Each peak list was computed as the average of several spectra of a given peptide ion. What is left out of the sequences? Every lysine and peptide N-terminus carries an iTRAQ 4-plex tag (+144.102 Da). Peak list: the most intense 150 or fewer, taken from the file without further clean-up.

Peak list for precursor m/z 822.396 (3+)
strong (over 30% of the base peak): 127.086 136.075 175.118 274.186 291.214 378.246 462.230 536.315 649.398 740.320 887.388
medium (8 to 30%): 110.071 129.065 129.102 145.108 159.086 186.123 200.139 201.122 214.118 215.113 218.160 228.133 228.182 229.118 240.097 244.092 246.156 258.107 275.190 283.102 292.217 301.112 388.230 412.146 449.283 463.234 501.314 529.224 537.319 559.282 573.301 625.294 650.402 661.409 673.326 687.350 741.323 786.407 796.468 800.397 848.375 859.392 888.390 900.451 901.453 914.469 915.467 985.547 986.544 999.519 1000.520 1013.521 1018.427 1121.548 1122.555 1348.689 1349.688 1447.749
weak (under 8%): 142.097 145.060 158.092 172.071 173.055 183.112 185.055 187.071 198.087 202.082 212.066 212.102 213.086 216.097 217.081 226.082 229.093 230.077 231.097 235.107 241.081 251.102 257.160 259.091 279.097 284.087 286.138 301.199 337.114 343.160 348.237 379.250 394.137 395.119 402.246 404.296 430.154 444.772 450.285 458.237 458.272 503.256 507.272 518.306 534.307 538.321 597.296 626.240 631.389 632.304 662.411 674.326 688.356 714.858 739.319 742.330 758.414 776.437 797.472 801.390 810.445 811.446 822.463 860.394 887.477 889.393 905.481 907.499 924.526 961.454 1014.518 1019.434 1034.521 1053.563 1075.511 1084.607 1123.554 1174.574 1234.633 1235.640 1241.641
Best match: TTDYDFMVNISEEDKDVR
Probability: 99%
Runners-up: none
Theoretical neutral mass: 2464.1672 Da
Fragment ions: {"175.118": "y1+", "274.186": "y2+", "661.409": "y4+", "776.437": "y5+", "905.481": "y6+", "1034.521": "y7+", "1121.548": "y8+", "1234.633": "y9+", "1348.689": "y10+", "1447.749": "y11+", "246.156": "b1+", "462.230": "b3+", "625.294": "b4+", "740.320": "b5+", "887.388": "b6+", "1018.427": "b7+", "158.092": "y1-NH3+", "257.160": "y2-NH3+", "218.160": "a1+", "597.296": "a4+", "859.392": "a6+", "394.137": "int(DFM)", "458.237": "int(MVNI)", "503.256": "int(DKD)", "632.304": "int(EDKD)", "136.075": "imm Y", "145.108": "whole tag", "275.190": "y2+ iso1", "463.234": "b3+ iso1", "662.411": "y4+ iso1", "741.323": "b5+ iso1", "742.330": "b5+ iso2", "860.394": "a6+ iso1", "888.390": "b6+ iso1", "889.393": "b6+ iso2", "1019.434": "b7+ iso1", "1122.555": "y8+ iso1", "1123.554": "y8+ iso2", "1235.640": "y9+ iso1", "1349.688": "y10+ iso1"}

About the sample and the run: Material from Plasmodium falciparum was analysed. How were the ions fragmented? By HCD.